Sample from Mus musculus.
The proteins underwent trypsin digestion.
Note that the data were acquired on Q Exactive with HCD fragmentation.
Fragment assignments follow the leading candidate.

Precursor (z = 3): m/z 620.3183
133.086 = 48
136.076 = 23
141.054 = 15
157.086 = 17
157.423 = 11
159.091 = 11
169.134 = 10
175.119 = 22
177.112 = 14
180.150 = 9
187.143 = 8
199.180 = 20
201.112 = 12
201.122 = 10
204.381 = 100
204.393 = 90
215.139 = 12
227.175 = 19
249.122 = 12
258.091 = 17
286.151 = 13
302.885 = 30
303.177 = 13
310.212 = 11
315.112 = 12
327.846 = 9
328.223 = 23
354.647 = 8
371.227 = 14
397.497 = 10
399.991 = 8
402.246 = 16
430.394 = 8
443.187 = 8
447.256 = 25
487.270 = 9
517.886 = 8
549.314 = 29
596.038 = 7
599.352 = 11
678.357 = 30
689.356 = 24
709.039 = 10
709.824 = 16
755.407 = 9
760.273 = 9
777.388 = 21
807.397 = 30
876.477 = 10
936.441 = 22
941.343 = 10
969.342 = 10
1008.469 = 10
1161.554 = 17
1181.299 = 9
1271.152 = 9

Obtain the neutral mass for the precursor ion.
A neutral mass of 1857.933 Da follows from (m/z − 1.00728) × 3.

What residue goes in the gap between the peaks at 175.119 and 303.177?
The separation is 128.058, consistent with glutamine (Q) at residue mass 128.059.

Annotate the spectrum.
y1 +R 175.119, y2 +Q 303.177, y3 +V 402.246, y4 +F 549.314, y5 +E 678.357, y6 +E 807.397, y7 +E 936.441, y10 +GPA 1161.554, y12 2+ +PC[Carbamidomethyl] 709.824, b2 +LL 227.175, b3 +T 328.223, b7 755.407, y2-NH3 286.151, b3-H2O 310.212, a2 199.180, internal PC[Carbamidomethyl]G 315.112

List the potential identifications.
- LLTLPC[Carbamidomethyl]GPAEEEFVQR - confident

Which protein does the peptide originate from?
Small ribosomal subunit protein uS9m (Mrps9, Q9D7N3), residues 222 to 237.